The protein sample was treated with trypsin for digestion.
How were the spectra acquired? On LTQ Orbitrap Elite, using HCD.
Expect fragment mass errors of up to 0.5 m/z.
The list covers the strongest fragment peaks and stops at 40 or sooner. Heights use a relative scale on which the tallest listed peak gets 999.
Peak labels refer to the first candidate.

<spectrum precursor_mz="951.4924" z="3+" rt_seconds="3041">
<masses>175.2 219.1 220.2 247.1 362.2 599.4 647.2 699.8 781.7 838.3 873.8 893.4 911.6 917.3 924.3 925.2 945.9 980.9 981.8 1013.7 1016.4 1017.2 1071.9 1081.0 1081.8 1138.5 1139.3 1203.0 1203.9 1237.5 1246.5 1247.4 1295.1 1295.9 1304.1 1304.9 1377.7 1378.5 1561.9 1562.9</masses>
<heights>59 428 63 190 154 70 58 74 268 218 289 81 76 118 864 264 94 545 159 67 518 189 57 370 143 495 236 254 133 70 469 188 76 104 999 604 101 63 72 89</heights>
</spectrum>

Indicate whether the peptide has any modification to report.
The answer is no.

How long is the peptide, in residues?
Peptide length = 26 residues.

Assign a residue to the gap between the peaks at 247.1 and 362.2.
The residue mass of aspartate (D) is 115.0, which matches the gap of 115.1.

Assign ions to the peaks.
y_1 at 175.2; y_5 at 599.4; y_9 at 1013.7; y_13++ at 699.8; y_14 at 1561.9; y_14++ at 781.7; y_15++ at 838.3; y_16++ at 873.8; y_17++ at 924.3; y_18++ at 980.9; y_19++ at 1016.4; y_20++ at 1081.0; y_21++ at 1138.5; y_22++ at 1203.0; y_23++ at 1246.5; y_24++ at 1304.1; y_25++ at 1377.7; b_2 at 247.1; b_3 at 362.2; b_8 at 893.4; b_17-H2O++ at 911.6; a_2 at 219.1; parent-H2O+++ at 945.9

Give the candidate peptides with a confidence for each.
VFDSEDEAITAIYSGQINKGDVVIIR (99%)

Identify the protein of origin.
Dihydroxy-acid dehydratase (ilvD, B8I5A9, Ruminiclostridium cellulolyticum), residues 405 to 430.

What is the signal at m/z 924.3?
What appears at m/z 924.3 is y_17++, namely the last 17 residues (TAIYSGQINKGDVVIIR), charge 2+.

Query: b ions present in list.
b2, b3 and b8.